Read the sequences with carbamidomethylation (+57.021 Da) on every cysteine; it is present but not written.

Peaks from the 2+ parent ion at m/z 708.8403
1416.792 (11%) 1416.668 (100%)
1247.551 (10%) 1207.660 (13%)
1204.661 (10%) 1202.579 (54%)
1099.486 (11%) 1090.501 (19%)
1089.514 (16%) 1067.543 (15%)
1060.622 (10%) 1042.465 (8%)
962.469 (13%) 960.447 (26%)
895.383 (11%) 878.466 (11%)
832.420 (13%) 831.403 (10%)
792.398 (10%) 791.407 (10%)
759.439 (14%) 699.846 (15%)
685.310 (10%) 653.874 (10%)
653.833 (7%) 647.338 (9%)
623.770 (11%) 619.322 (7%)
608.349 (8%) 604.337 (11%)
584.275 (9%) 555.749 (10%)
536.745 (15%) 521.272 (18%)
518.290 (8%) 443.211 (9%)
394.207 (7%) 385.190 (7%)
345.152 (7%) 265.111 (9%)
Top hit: DVIEEYFK(hib)CK
Estimated probability: 35%
Runners-up: DVIEEYFKCK(hib) (5%)
Ions assigned for the first candidate: [(521.27, "y3"), (536.75, "y7-NH3++"), (699.85, "prec-H2O++"), (831.40, "y5"), (960.45, "y6"), (1202.58, "y8"), (1416.67, "prec")]

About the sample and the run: The specimen is from Mus musculus. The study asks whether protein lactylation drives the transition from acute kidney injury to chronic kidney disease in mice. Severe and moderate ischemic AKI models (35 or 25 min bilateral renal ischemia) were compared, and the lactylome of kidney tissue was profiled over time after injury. Recorded for this sample: material: kidney. Digest: trypsin. Measurements were performed with timsTOF Pro as the instrument. Where isotope peaks gave a fragment's charge, it was converted to its singly charged m/z.